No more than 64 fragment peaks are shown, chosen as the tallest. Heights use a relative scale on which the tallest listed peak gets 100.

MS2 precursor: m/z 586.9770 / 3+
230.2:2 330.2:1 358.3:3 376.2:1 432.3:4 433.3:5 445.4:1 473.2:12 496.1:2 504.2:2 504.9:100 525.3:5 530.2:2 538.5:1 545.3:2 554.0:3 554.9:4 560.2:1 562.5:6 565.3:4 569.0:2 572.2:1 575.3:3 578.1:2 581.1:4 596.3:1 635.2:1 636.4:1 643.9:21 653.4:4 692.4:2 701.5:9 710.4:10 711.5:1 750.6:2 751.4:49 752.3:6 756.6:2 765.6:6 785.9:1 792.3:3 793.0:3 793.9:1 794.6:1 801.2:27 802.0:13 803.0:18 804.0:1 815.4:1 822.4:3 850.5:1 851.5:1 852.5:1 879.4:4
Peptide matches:
1) [+229.1629]-QDYDAGR[+14.0157]GGYGK[+229.1629]	high, 90%
PTMs: a TMT 6/10/11-plex tag on the N-terminus, methylation on R7 and a TMT 6/10/11-plex tag on K12
Calculated mass: 1757.9102 Da
Matched intensity: 64%
Cleavages seen: 9 of 11
From protein: Nuclear cap-binding protein subunit 2 (NCBP2, P52298)
Residues: 140-151
Observed mass: 1757.909 Da
Order taken from the database: G9-Y10, G11-K12
Peak labels: 433.3 is y2, 653.4 is y4, 710.4 is y5, 504.9 is y8^2, 562.5 is y9^2, 643.9 is y10^2, 701.5 is y11^2, 473.2 is b2, 751.4 is b4, 822.4 is b5, 879.4 is b6, 525.3 is b7^2, 711.5 is y5 13C, 752.3 is b4 13C

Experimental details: The origin of the sample is Homo sapiens. Sample details: fraction: 17. The protease used was trypsin. Instrument: Orbitrap Fusion Lumos (fragmentation by CID). Fragments were measured at unit resolution, so match them within 0.5 m/z.